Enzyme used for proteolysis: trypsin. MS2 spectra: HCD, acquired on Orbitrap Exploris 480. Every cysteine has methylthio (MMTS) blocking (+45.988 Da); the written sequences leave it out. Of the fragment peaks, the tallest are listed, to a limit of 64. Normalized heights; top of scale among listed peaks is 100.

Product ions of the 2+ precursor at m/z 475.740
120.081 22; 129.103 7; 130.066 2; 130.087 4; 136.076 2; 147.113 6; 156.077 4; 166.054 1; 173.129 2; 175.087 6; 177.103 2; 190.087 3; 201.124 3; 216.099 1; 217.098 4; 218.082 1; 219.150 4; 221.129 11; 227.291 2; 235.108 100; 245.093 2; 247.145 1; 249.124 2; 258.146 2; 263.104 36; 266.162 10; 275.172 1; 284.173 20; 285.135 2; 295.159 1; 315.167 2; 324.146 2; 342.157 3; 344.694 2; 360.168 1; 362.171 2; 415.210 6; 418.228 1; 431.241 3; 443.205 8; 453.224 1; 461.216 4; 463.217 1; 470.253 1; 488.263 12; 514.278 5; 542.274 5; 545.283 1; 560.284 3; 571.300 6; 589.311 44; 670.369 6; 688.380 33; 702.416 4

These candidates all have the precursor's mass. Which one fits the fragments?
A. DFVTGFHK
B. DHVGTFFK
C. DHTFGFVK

Answer: A

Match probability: 0.99
Assigned peaks:
y1 +K 147.113
y2 +H 284.173
y3 +F 431.241
y4 +G 488.263
y5 +T 589.311
y5 2+ 295.159
y6 +V 688.380
y6 2+ 344.694
y7 2+ +F 418.228
b2 +DF 263.104
b3 +V 362.171
b4 +T 463.217
y1-H2O 129.103
y1-NH3 130.087
y2-H2O 266.162
y4-H2O 470.253
y5-H2O 571.300
y6-H2O 670.369
b2-H2O 245.093
a2 235.108
internal-VT-CO 173.129
internal-VT 201.124
internal-FV-CO 219.150
internal-FV 247.145
internal-VTG 258.146
internal-FH 285.135
internal-GFH 342.157
internal-TGFH 443.205
F immonium 120.081